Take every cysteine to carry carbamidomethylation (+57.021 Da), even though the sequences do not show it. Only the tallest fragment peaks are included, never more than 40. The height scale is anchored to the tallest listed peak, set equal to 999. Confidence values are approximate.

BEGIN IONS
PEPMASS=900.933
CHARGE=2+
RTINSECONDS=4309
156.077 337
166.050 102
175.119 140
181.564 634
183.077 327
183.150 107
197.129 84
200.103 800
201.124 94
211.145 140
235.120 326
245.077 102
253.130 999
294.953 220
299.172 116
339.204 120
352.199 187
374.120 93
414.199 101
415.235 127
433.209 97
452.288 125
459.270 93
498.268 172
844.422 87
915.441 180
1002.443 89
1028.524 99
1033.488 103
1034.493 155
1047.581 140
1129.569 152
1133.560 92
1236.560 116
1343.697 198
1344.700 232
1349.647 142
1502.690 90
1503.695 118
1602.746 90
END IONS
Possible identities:
1. AQVDEETLDK(+42.01)FMVPH (prob. 0.99)
Modifications: acetylation on K10 | Elemental formula: C79H121N19O27S | Bond coverage: 9 of 14 | From protein: Tryptophan--tRNA ligase, cytoplasmic (WRS1, Q12109) | Residues: 396-410 | Organism: Saccharomyces cerevisiae | Neutral mass: 1799.851 Da | Stretches of unproven order: A1-Q2, D9-M12
Fragment matches: 156.077 y1, 183.077 b2-NH3, 197.129 VP internal, 200.103 b2, 235.120 y2-H2O, 245.077 DE internal, 253.130 y2, 299.172 b3, 352.199 y3, 374.120 DEE internal, 414.199 b4, 433.209 DK(+42.01)F internal, 915.441 y7, 1028.524 y8, 1129.569 y9, 1502.690 y12, 1503.695 y12 iso1

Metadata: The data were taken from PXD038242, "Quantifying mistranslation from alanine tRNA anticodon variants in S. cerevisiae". The sample was sourced from Saccharomyces cerevisiae. The sample: material: cells; medium: medium lacking leucine and uracil. Proteins were proteolysed with trypsin. MS2 spectra: HCD, acquired on Orbitrap Eclipse.